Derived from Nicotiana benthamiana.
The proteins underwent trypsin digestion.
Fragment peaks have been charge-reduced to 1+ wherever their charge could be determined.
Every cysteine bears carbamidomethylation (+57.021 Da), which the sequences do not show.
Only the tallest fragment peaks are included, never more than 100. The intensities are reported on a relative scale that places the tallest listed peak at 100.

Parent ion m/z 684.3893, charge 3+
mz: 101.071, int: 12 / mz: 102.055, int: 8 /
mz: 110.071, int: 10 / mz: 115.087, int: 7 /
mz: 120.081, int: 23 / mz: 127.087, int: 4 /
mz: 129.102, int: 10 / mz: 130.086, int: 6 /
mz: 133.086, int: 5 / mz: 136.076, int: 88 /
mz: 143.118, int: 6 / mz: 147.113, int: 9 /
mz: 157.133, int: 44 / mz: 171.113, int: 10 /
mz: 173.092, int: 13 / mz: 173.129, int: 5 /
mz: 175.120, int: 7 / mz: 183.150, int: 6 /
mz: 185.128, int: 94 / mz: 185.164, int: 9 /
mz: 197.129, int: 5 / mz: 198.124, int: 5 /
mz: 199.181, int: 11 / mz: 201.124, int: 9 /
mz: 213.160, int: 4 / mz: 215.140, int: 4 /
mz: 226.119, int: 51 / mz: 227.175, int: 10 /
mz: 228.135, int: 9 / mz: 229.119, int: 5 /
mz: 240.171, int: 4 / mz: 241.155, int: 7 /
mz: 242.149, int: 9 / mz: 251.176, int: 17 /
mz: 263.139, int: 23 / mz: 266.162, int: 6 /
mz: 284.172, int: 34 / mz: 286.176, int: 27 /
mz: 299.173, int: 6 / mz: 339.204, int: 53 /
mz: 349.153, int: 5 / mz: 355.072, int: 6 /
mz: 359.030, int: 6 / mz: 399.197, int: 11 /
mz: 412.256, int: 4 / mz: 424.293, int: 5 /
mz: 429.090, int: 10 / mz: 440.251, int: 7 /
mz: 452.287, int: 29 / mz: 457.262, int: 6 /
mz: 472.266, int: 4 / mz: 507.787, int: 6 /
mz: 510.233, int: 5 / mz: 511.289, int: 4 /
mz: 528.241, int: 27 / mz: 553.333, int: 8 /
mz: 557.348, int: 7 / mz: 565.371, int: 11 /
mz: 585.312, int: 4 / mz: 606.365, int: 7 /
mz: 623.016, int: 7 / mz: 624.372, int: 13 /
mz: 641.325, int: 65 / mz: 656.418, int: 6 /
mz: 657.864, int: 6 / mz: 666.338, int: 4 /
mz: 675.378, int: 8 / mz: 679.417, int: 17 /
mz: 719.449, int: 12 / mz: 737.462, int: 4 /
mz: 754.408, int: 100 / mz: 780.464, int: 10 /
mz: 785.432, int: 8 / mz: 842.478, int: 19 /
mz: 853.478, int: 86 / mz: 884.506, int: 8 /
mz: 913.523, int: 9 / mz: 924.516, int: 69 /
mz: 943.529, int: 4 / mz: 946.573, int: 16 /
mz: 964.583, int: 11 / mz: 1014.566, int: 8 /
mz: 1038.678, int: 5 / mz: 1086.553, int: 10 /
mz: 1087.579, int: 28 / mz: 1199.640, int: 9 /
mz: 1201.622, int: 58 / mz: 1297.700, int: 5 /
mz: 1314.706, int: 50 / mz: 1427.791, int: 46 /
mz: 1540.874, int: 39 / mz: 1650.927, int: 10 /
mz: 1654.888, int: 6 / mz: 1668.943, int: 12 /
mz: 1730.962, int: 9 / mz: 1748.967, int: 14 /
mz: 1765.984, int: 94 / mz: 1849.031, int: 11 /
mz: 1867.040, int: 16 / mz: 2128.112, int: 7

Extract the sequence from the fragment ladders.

From precursor m/z 684.3893 and charge 3+, the neutral mass comes to 2050.146 Da.

The y series is read from the C-terminus and starts from water plus a proton (19.018):
y1 147.113: +128.095 = K
y2 284.172: +137.059 = H
y3 399.197: +115.025 = D
y4 528.241: +129.044 = E
y5 641.325: +113.084 = L/I
y6 754.408: +113.083 = L/I
y7 853.478: +99.070 = V
y8 924.516: +71.038 = A
y9 1087.579: +163.063 = Y
y10 1201.622: +114.043 = N
y11 1314.706: +113.084 = L/I
y12 1427.791: +113.085 = L/I
y13 1540.874: +113.083 = L/I
y14 1668.943: +128.069 = Q
y15 1765.984: +97.041 = P
y16 1867.040: +101.056 = T
How far from the last y ion to MH+? 184.11 = a mass that would fit A + L/I

The b ions, taken from the N-terminus, build up from a proton (1.007):
b2 185.128: +184.121 = a mass that would fit A + L/I
b3 286.176: +101.048 = T
b5 511.289: +225.113 = a mass that would fit P + Q
b6 624.372: +113.083 = L/I
b7 737.462: +113.090 = L/I
b9 964.583: +227.121 = a mass that would fit A + R, or L/I + N, or Q + V

From these steps alone: (184.121 Da)TPQLLLNYAVLLEDHK. Leu and Ile weigh the same, so both are written L.

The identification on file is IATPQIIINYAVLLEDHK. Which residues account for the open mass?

IA accounts for the 184.121 gap (calc. 184.121).
Its calculated mass is 2050.146 Da, and the precursor gives 2050.146.

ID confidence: 0.99
Peak identities: 101.071 -> imm Q; 102.055 -> imm E; 110.071 -> imm H; 129.102 -> y1-H2O; 130.086 -> y1-NH3; 136.076 -> imm Y; 143.118 -> internal AV-CO; 147.113 -> y1; 157.133 -> a2; 171.113 -> internal AV; 173.092 -> internal AT; 185.128 -> b2; 185.164 -> internal VL-CO; 198.124 -> internal PQ-CO; 199.181 -> internal II-CO; 213.160 -> internal VL; 226.119 -> internal PQ; 227.175 -> internal II; 228.135 -> internal IN; 242.149 -> internal QI; 266.162 -> y2-H2O; 284.172 -> y2; 286.176 -> b3; 339.204 -> internal PQI; 349.153 -> internal NYA; 399.197 -> y3; 440.251 -> internal TPQI; 452.287 -> internal PQII; 510.233 -> y4-H2O; 511.289 -> b5; 528.241 -> y4; 565.371 -> internal PQIII; 606.365 -> b6-H2O; 623.016 -> y16³⁺; 624.372 -> b6; 641.325 -> y5; 679.417 -> internal PQIIIN; 719.449 -> b7-H2O; 737.462 -> b7; 754.408 -> y6; 853.478 -> y7; 924.516 -> y8; 946.573 -> b9-H2O; 964.583 -> b9; 1087.579 -> y9; 1201.622 -> y10; 1314.706 -> y11; 1427.791 -> y12; 1540.874 -> y13; 1650.927 -> y14-H2O; 1668.943 -> y14; 1748.967 -> y15-NH3; 1765.984 -> y15; 1849.031 -> y16-H2O; 1867.040 -> y16